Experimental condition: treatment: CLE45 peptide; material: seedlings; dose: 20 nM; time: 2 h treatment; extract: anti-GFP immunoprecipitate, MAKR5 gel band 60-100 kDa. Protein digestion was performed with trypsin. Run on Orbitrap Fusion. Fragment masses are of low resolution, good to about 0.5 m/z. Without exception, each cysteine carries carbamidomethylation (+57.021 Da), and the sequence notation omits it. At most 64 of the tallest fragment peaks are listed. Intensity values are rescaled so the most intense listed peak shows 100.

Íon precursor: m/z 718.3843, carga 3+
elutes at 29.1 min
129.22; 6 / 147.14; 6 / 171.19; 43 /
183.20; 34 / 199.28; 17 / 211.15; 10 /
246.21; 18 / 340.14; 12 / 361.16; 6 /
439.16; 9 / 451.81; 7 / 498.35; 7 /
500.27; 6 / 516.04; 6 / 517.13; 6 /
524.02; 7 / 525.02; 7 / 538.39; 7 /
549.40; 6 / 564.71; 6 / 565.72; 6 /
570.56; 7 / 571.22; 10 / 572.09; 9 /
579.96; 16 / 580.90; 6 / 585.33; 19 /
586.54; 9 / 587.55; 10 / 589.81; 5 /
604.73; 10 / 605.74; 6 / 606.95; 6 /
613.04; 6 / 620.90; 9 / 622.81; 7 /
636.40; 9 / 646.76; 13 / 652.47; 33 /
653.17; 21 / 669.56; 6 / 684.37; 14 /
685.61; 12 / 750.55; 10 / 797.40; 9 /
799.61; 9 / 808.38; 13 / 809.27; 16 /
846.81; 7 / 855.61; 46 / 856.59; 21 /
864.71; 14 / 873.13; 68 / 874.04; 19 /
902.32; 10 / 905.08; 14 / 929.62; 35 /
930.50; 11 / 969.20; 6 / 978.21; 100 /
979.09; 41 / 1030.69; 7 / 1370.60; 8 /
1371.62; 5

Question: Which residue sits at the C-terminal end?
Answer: It is lysine (K).

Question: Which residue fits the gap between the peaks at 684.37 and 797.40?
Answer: The residue matching the gap of 113.03 is leucine or isoleucine (L/I), residue mass 113.08.

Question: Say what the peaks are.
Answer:
129.22,y1-H2O
147.14,y1
171.19,a2
199.28,b2
246.21,y2
361.16,y3
498.35,y4
538.39,b5
585.33,y5
652.47,y16^3
684.37,y6
797.40,y7
799.61,y13-H2O^2
808.38,y13^2
873.13,y14^2
929.62,y15^2
969.20,y16-H2O^2
978.21,y16^2

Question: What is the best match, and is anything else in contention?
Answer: VVPIEYRQDQQLVSHDVK
Probability: 99%

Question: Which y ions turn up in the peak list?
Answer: y1, y2, y3, y4, y5, y6, y7, y13, y14, y15 and y16.

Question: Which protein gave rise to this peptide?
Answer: 60S ribosomal export protein NMD3 (AT9943_LOCUS6298, A0A7G2EB84), residues 340 to 357 (shared; other genes: 3).

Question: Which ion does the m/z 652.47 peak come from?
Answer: The peak at m/z 652.47 is the ion y16^3, which here means the last 16 residues (PIEYRQDQQLVSHDVK), charge 3+.